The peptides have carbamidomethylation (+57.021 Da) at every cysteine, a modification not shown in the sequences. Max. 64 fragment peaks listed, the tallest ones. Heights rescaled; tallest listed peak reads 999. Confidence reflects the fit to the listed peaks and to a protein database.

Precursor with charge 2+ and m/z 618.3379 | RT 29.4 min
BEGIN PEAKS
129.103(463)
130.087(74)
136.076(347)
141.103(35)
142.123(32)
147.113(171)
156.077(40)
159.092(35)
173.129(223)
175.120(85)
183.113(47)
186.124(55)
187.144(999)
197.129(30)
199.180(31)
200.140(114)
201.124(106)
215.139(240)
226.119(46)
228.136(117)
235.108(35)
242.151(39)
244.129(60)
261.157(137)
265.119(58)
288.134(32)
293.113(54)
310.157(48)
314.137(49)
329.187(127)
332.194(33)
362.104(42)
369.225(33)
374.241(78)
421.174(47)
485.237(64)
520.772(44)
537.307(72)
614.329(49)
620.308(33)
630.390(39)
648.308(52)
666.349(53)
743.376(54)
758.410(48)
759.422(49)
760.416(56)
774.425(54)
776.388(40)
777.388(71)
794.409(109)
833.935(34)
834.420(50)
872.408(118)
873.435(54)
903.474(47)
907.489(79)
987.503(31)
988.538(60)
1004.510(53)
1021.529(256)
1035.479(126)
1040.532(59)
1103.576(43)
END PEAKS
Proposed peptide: TINIQEYINK
Confidence: 0.99
Chemical formula: C55H90N14O18
Precursor error: +4.4 ppm
Explained intensity: 65%
Bond coverage: 8 of 9
Precursor neutral mass: 1234.661 Da
Cleavage: one end was not made by the enzyme
Residues the ladder does not order: T1-I2
Fragment annotation:
129.103  y1-H2O
130.087  y1-NH3
136.076  Y immonium
147.113  y1
187.144  a2
197.129  b2-H2O
200.140  internal IN-CO
215.139  b2
228.136  internal IN
242.151  internal IQ
244.129  y2-NH3
261.157  y2
265.119  internal EY-CO
293.113  internal EY
329.187  b3
374.241  y3
421.174  internal QEY
485.237  internal NIQE
537.307  y4
666.349  y5
776.388  y6-H2O
777.388  y6-NH3
794.409  y6
907.489  y7
1004.510  y8-NH3
1021.529  y8

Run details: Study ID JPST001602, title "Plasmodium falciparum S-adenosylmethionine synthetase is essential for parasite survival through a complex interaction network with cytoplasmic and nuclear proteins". Conditions of this sample: organism: Plasmodium falciparum; strain: NF54; extract: streptavidin pull-down of biotinylated proteins; method: nanoLC-MS/MS Orbitrap Exploris 480 DDA positive mode. Digestion: trypsin. These are HCD spectra.